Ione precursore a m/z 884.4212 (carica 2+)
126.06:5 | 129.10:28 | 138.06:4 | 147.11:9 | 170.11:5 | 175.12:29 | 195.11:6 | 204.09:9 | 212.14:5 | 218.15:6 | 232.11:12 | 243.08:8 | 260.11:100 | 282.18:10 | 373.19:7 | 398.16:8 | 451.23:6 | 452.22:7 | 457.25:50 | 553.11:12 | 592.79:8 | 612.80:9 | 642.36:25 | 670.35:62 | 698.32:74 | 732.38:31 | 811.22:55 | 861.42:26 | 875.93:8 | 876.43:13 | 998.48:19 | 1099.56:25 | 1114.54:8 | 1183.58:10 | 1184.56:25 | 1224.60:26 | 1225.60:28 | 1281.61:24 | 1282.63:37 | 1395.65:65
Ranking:
#1 VC[+57.0215]LPDANHEFQPGQR (confidence 99%)
Modified residues: carbamidomethylation on C2; Chemical formula: C75H114N24O24S; Calculated mass: 1766.8159 Da; Explained intensity: 46%; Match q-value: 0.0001; Protein match: Transmembrane protease serine 11E (Tmprss11e, Q5S248); Location: 296-310; Observed mass: 1766.828 Da; Stretches of unproven order: V1-C2, P4-N7, F10-Q11, P12-Q14
What each peak is:
b2+	260.11
y12++	698.32
y12+	1395.65
y4+	457.25
y6+	732.38
y1+	175.12
y7+	861.42
y8+	998.48
a2+	232.11
internal PDAN	398.16
b3+	373.19

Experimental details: Origin (species): Mus musculus. The sample: strain: GAN-KP gastric cancer cells; material: extracellular vesicles from conditioned medium. Proteins were cut into peptides with trypsin. Data were collected on Q Exactive.